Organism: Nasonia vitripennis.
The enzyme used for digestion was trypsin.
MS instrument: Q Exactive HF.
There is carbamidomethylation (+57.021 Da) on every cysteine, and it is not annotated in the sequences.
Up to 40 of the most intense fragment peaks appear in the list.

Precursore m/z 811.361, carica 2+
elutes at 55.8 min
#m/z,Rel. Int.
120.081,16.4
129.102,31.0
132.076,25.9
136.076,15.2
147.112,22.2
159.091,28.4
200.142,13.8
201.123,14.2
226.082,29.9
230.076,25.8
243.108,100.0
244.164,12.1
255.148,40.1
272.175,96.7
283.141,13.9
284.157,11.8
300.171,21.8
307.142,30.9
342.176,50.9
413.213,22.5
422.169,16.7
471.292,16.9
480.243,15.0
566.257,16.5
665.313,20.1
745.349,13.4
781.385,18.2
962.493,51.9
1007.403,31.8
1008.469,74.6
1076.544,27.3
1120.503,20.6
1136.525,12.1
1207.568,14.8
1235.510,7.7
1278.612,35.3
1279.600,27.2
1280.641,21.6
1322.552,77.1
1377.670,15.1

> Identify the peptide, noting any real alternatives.
WISDINNDEIDCK
Confidence: 99%
Other contenders: none close

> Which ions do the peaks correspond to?
147.11 y1; 307.14 y2; 422.17 y3; 1007.40 y8; 1120.50 y9; 1235.51 y10; 1322.55 y11; 300.17 b2; 129.10 y1-H2O; 272.18 a2; 159.09 imm(W)
Another precursor seems to contribute: NQVAMNPANTVFDAK [z=2] - 243.11 b2; 342.18 b3; 413.21 b4; 480.24 y4; 962.49 y9; 1207.57 y11; 1278.61 y12; 1377.67 y13